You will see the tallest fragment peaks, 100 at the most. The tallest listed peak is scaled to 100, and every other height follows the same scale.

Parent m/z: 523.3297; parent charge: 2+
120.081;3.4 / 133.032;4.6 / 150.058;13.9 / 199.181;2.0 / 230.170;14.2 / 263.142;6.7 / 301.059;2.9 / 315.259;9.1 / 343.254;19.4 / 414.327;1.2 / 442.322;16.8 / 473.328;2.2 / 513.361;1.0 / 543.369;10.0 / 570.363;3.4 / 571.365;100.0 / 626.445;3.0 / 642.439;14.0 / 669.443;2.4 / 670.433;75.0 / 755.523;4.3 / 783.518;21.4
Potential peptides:
1) [TMT6plex]-IVEVLLM, 0.99
Mods: a TMT 6/10/11-plex tag on the N-terminus | Formula: C46[13C]4H89N8[15N]O12S | Share of listed intensity explained: 92% | Cleavages seen: 6 of 6 | Observed mass: 1044.645 Da | Residues the ladder does not order: none
Annotated peaks: 150.058 -> y(1), 230.170 -> cleaved tag, 263.142 -> y(2), 315.259 -> a(1), 343.254 -> b(1), 414.327 -> a(2), 442.322 -> b(2), 543.369 -> a(3), 571.365 -> b(3), 642.439 -> a(4), 670.433 -> b(4), 755.523 -> a(5), 783.518 -> b(5)

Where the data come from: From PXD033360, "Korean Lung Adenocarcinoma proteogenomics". Sample from Homo sapiens. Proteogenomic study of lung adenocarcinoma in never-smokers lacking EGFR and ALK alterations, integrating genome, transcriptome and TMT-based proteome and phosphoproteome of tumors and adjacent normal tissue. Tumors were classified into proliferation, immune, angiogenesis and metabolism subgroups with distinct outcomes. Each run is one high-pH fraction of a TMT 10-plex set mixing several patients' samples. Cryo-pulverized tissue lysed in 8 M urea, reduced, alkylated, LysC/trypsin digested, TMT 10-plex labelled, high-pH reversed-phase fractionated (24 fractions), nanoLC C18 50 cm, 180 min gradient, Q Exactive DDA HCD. Experimental condition: material: lung tissue; clinical group: never-smoker lung adenocarcinoma without EGFR or ALK alteration; extract: tryptic peptides, high-pH reversed-phase fraction, global proteome; fraction: 16. Proteins were proteolysed with trypsin. Instrument used: Q Exactive. Fragmentation used: HCD.